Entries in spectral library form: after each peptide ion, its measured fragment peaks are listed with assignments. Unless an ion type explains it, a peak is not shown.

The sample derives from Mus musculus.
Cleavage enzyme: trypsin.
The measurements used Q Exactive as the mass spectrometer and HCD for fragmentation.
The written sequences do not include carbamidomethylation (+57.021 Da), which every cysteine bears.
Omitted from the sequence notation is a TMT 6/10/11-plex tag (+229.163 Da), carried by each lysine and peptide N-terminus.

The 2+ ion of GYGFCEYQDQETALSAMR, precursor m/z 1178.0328
  230.170;999 "intact tag"
  287.192;597 "b1"
  1006.497;488 "y9"
  943.414;433 "b6"
  175.119;404 "y1"
  422.261;396 "a2"
  507.277;388 "b3"
  626.349;307 "a4"
  450.256;304 "b2"
  136.076;282 "Y immonium"
  749.395;274 "y7"
  654.345;256 "b4"
  259.197;224 "a1"
  786.381;216 "a5"
  1349.560;171 "b9"
  464.229;165 "y4"
  814.378;162 "b5"
  989.477;156 "y9-NH3"
  120.081;145 "F immonium"
  648.349;142 "y6"
  988.484;133 "y9-H2O"
  158.093;133 "y1-NH3"
  377.197;125 "y3"
  289.133;81 "y2-NH3"
  1235.540;76 "b8 iso1"
  1412.642;69 "y12"
  1234.536;68 "b8"
  112.087;58 "R-NH3 immonium"
  306.158;57 "y2"
  1106.486;57 "b7"
  244.092;56 "int(QD)"
  104.053;51 "M immonium"
Posterior probability: 0.99

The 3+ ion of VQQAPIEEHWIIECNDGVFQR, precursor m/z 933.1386
  230.170;999 "intact tag"
  110.072;506 "H immonium"
  656.393;346 "b4"
  606.336;263 "y5"
  585.357;185 "b3"
  1124.617;152 "b8"
  631.341;127 "b9 2+"
  329.239;90 "b1"
  995.574;83 "b7"
  457.297;82 "b2"
  866.531;76 "b6"
  159.092;75 "W immonium"
  175.119;75 "y1"
  120.081;72 "F immonium"
  340.187;71 "int(PIE)"
  301.244;56 "a1"
  628.398;51 "a4"
Posterior probability: 0.99

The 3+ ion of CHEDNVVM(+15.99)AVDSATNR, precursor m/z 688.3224
  443.190;999 "b5 2+"
  386.169;508 "b4 2+"
  230.171;389 "intact tag"
  548.280;364 "y5"
  492.725;358 "b6 2+"
  434.677;287 "b5-NH3 2+"
  175.119;221 "y1"
  527.261;221 "b2"
  328.655;193 "b3 2+"
  663.306;181 "y6"
  916.449;177 "y9-CH4SO"
  158.093;158 "y1-NH3"
  264.134;151 "b2 2+"
  833.412;140 "y8"
  885.374;134 "b5"
  762.376;107 "y7"
  771.330;100 "b4"
  390.201;96 "b1"
  102.056;88 "E immonium"
  656.304;78 "b3"
  110.072;74 "H immonium"
Posterior probability: 0.99

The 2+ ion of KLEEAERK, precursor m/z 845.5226
  376.276;999 "y1"
  230.170;868 "intact tag"
  587.429;314 "b1"
  1314.768;253 "b7"
  958.598;191 "b4"
  829.557;120 "b3"
  732.446;106 "y4"
  1029.637;104 "b5"
  1103.614;88 "y7"
  559.434;84 "a1"
  661.409;74 "y3"
  700.513;72 "b2"
  861.486;66 "y5"
  657.887;58 "b7 2+"
  990.527;49 "y6"
  836.517;47 "parent-H2O 2+"
  672.516;41 "a2"
  359.249;34 "y1-NH3"
Posterior probability: 0.90

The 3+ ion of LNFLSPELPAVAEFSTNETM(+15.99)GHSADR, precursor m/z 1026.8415
  804.483;999 "b5"
  169.097;799 "int(PA)"
  1030.579;628 "b7"
  717.451;597 "b4"
  227.103;533 "int(PE)"
  230.171;477 "intact tag"
  604.367;417 "b3"
  1143.663;370 "b8"
  175.119;339 "y1"
  268.166;326 "int(PAV)"
  141.102;325 "int(PA-CO)"
  120.081;256 "F immonium"
  457.298;251 "b2"
  786.472;249 "b5-H2O"
  448.216;236 "y4"
  340.187;200 "int(PEL)"
  576.371;176 "a3"
  642.296;168 "y6"
  199.108;165 "int(PE-CO)"
  343.255;159 "b1"
  826.381;153 "y8-CH4SO"
  110.072;113 "H immonium"
  339.203;111 "int(PAVA)"
  725.335;107 "y7-CH4SO"
  1002.585;103 "a7"
  585.275;100 "y5"
  1257.545;93 "y12-CH4SO"
  314.134;82 "int(SPE)"
  315.260;82 "a1"
  468.245;77 "int(PAVAE)"
  689.455;71 "a4"
  361.184;70 "y3"
  1311.756;70 "b10"
Posterior probability: 0.99

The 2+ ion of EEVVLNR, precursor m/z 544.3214
  175.119;999 "y1"
  587.325;814 "b3"
  230.171;718 "intact tag"
  686.393;629 "b4"
  488.256;517 "b2"
  158.093;262 "y1-NH3"
  359.213;249 "b1"
  272.136;223 "y2-NH3"
  600.383;219 "y5"
  331.218;146 "a1"
  112.087;141 "R-NH3 immonium"
  799.478;135 "b5"
  729.426;129 "y6"
  559.330;121 "a3"
  535.807;114 "parent-NH3 2+"
  460.260;101 "a2"
  102.056;100 "E immonium"
  385.219;89 "y3-NH3"
Posterior probability: 0.99